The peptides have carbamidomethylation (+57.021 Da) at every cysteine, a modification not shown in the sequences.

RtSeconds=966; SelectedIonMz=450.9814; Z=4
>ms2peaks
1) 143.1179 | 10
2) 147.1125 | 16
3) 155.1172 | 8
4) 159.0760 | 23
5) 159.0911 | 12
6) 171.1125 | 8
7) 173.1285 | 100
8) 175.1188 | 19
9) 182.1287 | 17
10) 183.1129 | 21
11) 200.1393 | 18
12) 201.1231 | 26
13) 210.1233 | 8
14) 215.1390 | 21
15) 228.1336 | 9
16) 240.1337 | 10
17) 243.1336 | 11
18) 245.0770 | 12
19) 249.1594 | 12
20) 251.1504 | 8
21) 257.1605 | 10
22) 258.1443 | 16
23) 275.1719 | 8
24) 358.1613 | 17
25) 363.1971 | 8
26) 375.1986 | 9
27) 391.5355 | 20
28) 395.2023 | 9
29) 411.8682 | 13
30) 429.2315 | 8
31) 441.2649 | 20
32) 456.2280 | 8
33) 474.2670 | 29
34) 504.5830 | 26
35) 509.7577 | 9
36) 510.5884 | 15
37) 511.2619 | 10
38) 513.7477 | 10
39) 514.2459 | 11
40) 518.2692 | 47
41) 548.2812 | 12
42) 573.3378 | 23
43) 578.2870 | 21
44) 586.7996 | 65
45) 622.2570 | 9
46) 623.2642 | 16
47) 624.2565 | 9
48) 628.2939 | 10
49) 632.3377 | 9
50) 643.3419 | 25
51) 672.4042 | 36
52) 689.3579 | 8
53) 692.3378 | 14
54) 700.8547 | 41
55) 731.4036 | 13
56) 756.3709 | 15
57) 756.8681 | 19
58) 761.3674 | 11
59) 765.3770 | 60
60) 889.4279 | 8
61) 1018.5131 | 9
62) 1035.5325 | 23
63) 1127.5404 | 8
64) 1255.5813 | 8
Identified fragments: 147.1125 = y1 +K | 275.1719 = y2 +Q | 474.2670 = y4 +AQ | 1035.5325 = y9 | 518.2692 = y9^2 | 586.7996 = y10^2 +H | 391.5355 = y10^3 | 643.3419 = y11^2 +I | 429.2315 = y11^3 | 700.8547 = y12^2 +D | 765.3770 = y13^2 +E | 510.5884 = y13^3 | 548.2812 = y14^3 +L | 159.0760 = b2 +AS | 257.1605 = y2-18 | 258.1443 = y2-17 | 1018.5131 = y9-17 | 509.7577 = y9-17^2 | 578.2870 = y10-17^2 | 692.3378 = y12-17^2 | 756.3709 = y13-18^2 | 756.8681 = y13-17^2 | 173.1285 = int(SL-28) | 183.1129 = int(SL-18) | 201.1231 = int(SL) | 215.1390 = int(LE-28) | 243.1336 = int(LE) | 245.0770 = int(ED) | 251.1504 = int(IH) | 358.1613 = int(LED)
Top hit: ASLEDIHGYRANAQQK
Certainty: firm
Mods: none
Cleavages seen: 9 of 15
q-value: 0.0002
Neutral mass: 1799.896 Da
Residues the ladder does not order: A1-S2, G8-N12, A13-Q14

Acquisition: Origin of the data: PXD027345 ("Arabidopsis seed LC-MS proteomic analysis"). Species: Arabidopsis thaliana. The study follows total protein levels in Arabidopsis seeds at five physiological stages of germination: dry seed and 6, 26, 48 and 72 hours after imbibition, each in three biological replicates. The proteome was compared with total and polysome-associated mRNA from the same extracts to test whether changes in polysome association precede changes in protein abundance. Conditions of this sample: strain: Columbia-0; material: germinating seeds; genotype: wild type; extract: total protein, chloroform/methanol precipitation, tryptic digest. Proteins were cut into peptides with trypsin. The spectra come from Q Exactive HF, and fragmentation was by HCD.